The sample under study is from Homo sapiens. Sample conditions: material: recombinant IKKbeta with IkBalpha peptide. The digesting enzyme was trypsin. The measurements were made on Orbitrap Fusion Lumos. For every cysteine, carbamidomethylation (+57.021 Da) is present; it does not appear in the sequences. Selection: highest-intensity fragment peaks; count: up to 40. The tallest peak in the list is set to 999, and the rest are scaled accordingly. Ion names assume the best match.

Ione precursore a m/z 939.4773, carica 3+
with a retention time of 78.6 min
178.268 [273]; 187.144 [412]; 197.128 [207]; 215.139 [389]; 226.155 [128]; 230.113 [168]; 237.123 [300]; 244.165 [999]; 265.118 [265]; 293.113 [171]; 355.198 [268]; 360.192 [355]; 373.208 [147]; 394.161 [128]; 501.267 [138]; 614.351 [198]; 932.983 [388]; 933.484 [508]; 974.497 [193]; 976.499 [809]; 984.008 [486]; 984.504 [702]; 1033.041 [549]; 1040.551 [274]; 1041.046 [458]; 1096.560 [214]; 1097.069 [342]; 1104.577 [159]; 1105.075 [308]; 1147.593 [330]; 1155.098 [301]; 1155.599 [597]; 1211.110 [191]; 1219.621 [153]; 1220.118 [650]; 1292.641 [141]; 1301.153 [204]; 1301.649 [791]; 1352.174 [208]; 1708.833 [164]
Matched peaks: 244.17 (y2 +PK), 373.21 (y3 +E), 501.27 (y4 +Q), 614.35 (y5 +L), 974.50 (y8 +SCI), 984.50 (y17 2+), 1041.05 (y18 2+ +I), 1105.08 (y19 2+ +Q), 1155.60 (y20 2+ +T), 1220.12 (y21 2+ +E), 1301.65 (y22 2+ +Y), 1352.17 (y23 2+ +T), 215.14 (b2 +IT), 226.16 (y2-H2O), 355.20 (y3-H2O), 1096.56 (y19-NH3 2+), 1211.11 (y21-H2O 2+), 1292.64 (y22-H2O 2+), 197.13 (b2-H2O), 360.19 (b3-H2O), 187.14 (a2), 933.48 (precursor-H2O 3+), 230.11 (TQ internal), 237.12 (TY-CO internal), 265.12 (TY internal), 293.11 (YE internal), 394.16 (TYE internal), 1097.07 (y19-NH3 2+ 13C)
Match: ITYETQISP[+15.9949]RPQPESVSCILQEPK (less likely); else ITYETQISPRPQP[+15.9949]ESVSCILQEPK (less likely); else ITYETQISPRP[+15.9949]QPESVSCILQEPK (less likely)
Same sequence; the site is what is uncertain.
Observed mass: 2815.410 Da